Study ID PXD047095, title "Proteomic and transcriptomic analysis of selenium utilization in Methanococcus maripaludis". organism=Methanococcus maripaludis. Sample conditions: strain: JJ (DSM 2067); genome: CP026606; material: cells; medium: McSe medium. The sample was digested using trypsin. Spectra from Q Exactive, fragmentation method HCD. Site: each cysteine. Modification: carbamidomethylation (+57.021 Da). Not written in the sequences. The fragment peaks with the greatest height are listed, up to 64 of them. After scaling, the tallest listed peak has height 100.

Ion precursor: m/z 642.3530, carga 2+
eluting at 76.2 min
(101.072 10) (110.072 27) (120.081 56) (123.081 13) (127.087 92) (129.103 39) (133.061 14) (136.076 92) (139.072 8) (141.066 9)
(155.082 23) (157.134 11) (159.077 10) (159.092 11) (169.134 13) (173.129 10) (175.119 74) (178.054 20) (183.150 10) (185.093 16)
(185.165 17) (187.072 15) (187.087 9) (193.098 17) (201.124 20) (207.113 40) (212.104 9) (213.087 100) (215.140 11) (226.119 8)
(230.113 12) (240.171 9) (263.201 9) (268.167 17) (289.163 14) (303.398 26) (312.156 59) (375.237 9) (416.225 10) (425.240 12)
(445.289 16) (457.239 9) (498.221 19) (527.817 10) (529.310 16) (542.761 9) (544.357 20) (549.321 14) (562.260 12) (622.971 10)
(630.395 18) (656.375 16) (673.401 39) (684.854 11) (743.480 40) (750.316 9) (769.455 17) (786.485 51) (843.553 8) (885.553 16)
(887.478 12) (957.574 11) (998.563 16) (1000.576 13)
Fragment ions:
175.119 → y1
312.156 → internal PDV
786.485 → y6
673.401 → y5
544.357 → y4
498.221 → b5
769.455 → y6-NH3
656.375 → y5-NH3
445.289 → y3
885.553 → y7
187.072 → b2
549.321 → y9 2+
1000.576 → y8
425.240 → internal PDVI
159.077 → a2
Likeliest peptide: ADPDVIEVVK(carb)R 90%
Modified residues: carbamylation on K10
Theoretical neutral mass: 1282.6881 Da
Mass error: +2.6 ppm
Share of listed intensity explained: 28%
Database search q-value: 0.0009
Neutral mass: 1282.691 Da
Residues the ladder does not order: A1-D2, V9-K10